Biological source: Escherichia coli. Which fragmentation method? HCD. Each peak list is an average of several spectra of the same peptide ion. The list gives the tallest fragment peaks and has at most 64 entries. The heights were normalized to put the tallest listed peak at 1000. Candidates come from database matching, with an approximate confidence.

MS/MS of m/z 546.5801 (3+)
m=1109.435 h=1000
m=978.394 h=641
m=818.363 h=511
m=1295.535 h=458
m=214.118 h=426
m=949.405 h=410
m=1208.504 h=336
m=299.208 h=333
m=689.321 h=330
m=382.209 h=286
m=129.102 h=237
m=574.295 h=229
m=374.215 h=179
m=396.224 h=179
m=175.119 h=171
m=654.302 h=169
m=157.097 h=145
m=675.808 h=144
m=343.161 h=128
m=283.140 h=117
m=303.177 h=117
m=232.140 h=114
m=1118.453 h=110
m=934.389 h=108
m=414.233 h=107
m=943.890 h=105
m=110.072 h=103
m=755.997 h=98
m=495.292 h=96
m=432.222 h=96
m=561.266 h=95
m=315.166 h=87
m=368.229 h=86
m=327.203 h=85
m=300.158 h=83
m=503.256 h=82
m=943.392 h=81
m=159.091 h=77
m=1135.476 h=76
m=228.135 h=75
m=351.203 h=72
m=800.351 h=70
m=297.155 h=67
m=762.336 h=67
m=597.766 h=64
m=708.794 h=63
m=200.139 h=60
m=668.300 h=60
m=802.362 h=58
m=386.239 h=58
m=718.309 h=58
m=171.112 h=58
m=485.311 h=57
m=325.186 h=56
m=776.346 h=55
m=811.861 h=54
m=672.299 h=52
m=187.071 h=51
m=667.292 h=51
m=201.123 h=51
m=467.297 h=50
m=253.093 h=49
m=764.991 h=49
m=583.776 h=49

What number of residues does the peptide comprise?
It contains 16 residues.

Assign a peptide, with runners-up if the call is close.
VGGLSVM(+15.99)C(+57.02)EDAEAAGR
Confidence: very strong

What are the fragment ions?
978.394 -> y9, 818.363 -> y8, 214.118 -> b3, 949.405 -> b9, 299.208 -> a4, 689.321 -> y7, 129.102 -> a2, 574.295 -> y6, 374.215 -> y4, 396.224 -> b5-H2O, 175.119 -> y1, 157.097 -> b2, 343.161 -> internal AEAA, 303.177 -> y3, 232.140 -> y2, 414.233 -> b5, 495.292 -> b6-H2O, 315.166 -> internal GGLS, 327.203 -> b4, 503.256 -> y5, 1135.476 -> b11, 228.135 -> internal GGL, 800.351 -> y8-H2O, 802.362 -> b8-H2O, 386.239 -> a5, 171.112 -> internal GL, 672.299 -> y7-NH3, 187.071 -> internal DA, 201.123 -> internal LS

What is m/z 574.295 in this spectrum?
At m/z 574.295 the ion is y6, which denotes the last 6 residues (AEAAGR), charge 1+.

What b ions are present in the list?
b2, b3, b4, b5, b9 and b11.

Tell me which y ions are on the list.
y1, y2, y3, y4, y5, y6, y7, y8 and y9.